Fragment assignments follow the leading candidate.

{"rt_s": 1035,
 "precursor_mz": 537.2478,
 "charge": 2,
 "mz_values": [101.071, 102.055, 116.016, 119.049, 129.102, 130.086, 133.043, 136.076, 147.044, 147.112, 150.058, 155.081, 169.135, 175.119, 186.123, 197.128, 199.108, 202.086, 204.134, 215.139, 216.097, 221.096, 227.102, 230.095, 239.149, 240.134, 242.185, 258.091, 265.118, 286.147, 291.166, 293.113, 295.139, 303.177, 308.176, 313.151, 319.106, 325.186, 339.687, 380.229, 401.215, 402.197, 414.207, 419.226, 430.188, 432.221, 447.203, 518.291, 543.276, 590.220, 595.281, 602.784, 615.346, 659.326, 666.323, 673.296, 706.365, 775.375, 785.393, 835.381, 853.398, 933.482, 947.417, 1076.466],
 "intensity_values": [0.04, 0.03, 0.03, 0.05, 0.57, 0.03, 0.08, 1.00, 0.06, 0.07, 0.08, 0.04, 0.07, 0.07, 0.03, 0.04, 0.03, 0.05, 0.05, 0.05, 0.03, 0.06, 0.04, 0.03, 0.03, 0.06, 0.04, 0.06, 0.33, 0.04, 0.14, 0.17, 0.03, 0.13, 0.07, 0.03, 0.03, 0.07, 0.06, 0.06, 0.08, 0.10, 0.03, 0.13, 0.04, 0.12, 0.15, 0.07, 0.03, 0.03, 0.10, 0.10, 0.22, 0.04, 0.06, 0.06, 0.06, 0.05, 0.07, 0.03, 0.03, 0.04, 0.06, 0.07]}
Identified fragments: 150.06 (y1+ +M), 221.10 (y2+ +A), 706.37 (b7+), 853.40 (b8+ +M[Oxidation]), 835.38 (b8-H2O+), 129.10 (a2+)
Sequence: GVAHNNLM[Oxidation]AM (0.40)

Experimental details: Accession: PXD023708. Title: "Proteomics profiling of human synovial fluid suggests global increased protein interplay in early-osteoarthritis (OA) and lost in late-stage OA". The sample was prepared from Homo sapiens. Sample conditions: material: synovial fluid; clinical group: knee osteoarthritis. enzyme=trypsin. MS2 spectra: HCD, acquired on Q Exactive HF-X.